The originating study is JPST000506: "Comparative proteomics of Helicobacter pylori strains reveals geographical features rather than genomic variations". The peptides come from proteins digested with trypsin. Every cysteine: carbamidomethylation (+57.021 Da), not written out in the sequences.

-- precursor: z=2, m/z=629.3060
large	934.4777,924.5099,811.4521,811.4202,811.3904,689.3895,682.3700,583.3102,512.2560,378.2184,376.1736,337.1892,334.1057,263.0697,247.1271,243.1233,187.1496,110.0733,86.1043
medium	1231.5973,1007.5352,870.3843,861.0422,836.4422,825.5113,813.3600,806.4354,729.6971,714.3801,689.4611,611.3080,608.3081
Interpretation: ADM(ox)IEVFNFR
Confidence: 0.90
Calculated monoisotopic mass: 1256.5860 Da
Matched intensity: 34%
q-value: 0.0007
Species: Helicobacter pylori
Observed mass: 1256.597 Da
Ion assignments:
b3 334.1057
y4 583.3102
b6-64 611.3080
y5 682.3700
y6 811.4202
y7 924.5099